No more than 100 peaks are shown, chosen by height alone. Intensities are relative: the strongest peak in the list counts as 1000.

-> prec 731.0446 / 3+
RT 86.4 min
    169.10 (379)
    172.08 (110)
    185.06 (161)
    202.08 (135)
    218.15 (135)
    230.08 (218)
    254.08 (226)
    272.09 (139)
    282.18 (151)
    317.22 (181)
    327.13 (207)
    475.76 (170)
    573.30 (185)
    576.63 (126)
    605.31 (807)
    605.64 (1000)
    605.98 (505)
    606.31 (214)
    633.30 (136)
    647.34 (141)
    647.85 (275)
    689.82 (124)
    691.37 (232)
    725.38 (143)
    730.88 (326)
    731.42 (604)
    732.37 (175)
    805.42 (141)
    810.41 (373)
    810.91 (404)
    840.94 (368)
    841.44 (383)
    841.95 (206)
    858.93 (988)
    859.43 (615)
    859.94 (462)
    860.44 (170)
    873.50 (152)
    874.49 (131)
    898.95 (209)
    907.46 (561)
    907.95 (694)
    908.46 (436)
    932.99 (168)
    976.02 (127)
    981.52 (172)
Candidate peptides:
1. DNPAIADIYTEHAHQVVVAK	0.85
PTMs: none
Formula: C97H151N27O31
Theoretical neutral mass: 2190.1069 Da
Explained intensity: 23%
Backbone bonds with an ion: 7 of 19
Source protein: WD repeat-containing protein 1 (Wdr1, O88342)
Residues: 46-65
Measured neutral mass: 2190.112 Da
Residues the ladder does not order: D1-N2, A4-I5, D7-I8, Y9-V17, A19-K20
Fragment annotation: {"202.08": "a2", "218.15": "y2", "230.08": "b2", "282.18": "int. PAI", "317.22": "y3", "327.13": "b3", "691.37": "y12++", "725.38": "parent-NH3+++", "805.42": "y14++", "810.41": "b8", "840.94": "y15++", "841.44": "y15++ isotope", "841.95": "y15++ 2nd isotope", "932.99": "y17++", "981.52": "y18++"}

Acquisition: The biological material was derived from Mus musculus. Cleavage enzyme: trypsin. Mass spectrometer: Orbitrap Exploris 480. Fragmentation method: HCD.